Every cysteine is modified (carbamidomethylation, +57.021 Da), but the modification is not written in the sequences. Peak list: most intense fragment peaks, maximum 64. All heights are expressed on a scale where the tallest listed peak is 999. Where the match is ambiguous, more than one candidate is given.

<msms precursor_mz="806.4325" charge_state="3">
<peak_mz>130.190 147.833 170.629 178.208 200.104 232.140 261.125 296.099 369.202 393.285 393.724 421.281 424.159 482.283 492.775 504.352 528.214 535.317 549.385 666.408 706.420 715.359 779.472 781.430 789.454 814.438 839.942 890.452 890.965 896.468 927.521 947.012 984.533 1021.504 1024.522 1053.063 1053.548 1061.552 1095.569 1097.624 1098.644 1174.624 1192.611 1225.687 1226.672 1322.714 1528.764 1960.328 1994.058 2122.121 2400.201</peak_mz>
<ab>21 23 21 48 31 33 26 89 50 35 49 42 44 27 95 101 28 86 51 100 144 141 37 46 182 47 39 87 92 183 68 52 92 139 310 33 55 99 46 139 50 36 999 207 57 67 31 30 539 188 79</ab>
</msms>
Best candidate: GAALQHHVLGLQPAQDDALLHGR [high]
Modifications: none
Chemical formula: C105H169N35O31
Share of listed intensity explained: 52%
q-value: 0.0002
From protein: EIF-2-alpha kinase activator GCN1 (LOC113504678, A0A7E5WRW0)
Organism: Trichoplusia ni
Measured neutral mass: 2416.276 Da
Peak identities:
m/z 232.140: y2 +GR
m/z 369.202: y3 +H
m/z 482.283: y4 +L
m/z 666.408: y6 +AL
m/z 781.430: y7 +D
m/z 896.468: y8 +D
m/z 1024.522: y9 +Q
m/z 1095.569: y10 +A
m/z 1192.611: y11 +P
m/z 1053.063: y19^2
m/z 200.104: b3 +GAA
m/z 715.359: b7
m/z 814.438: b8 +V
m/z 927.521: b9 +L
m/z 984.533: b10 +G
m/z 492.775: b10^2
m/z 1097.624: b11 +L
m/z 1225.687: b12 +Q
m/z 1322.714: b13 +P
m/z 1174.624: y11-18

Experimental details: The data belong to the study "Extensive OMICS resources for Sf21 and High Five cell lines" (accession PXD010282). The study's record names Spodoptera frugiperda and Trichoplusia ni. Experimental condition: strain: High Five; material: cells; extract: tryptic peptides, high pH reversed-phase prefractionated; method: MaxQuant Andromeda peak list, HCD FTMS. Cleavage enzyme: trypsin. Fragment peaks have been charge-reduced to 1+ wherever their charge could be determined.